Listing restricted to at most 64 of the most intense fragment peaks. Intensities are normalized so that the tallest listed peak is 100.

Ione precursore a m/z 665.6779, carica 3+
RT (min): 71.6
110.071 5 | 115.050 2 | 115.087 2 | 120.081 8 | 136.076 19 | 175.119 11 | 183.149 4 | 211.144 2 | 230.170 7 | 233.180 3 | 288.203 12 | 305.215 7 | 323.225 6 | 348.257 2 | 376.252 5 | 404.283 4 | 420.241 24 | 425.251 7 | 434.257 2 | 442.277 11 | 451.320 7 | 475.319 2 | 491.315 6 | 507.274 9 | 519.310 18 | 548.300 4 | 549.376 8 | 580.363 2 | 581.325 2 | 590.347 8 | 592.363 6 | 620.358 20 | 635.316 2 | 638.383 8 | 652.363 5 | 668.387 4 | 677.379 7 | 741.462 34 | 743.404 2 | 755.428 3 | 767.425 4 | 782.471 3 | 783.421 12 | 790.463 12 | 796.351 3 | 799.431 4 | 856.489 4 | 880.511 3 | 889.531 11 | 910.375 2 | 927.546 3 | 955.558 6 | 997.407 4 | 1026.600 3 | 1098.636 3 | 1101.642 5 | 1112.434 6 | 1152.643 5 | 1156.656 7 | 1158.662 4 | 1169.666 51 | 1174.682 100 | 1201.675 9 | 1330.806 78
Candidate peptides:
#1 (tmtpro)-EFAFLC(cam)NLQQHQR, 55%
#2 other, 45%
Observed mass: 1994.012 Da
Identified fragments:
| m/z | ion |
|---|---|
| 175.12 | y1+ |
| 434.26 | b1+ |
| 581.33 | b2+ |
| 652.36 | b3+ |
| 799.43 | b4+ |
| 110.07 | H immonium |
| 120.08 | F immonium |
| 305.22 | whole tag |

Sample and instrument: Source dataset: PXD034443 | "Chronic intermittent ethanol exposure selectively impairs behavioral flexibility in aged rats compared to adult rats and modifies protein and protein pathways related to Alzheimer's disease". Sampled organism(s): Rattus norvegicus. Sample details: material: hippocampus; time: young adult (8 weeks old at start); tmt mix: ethanol gavage and water gavage rats; fraction: 10. Digestion: trypsin. The data come from Q Exactive HF.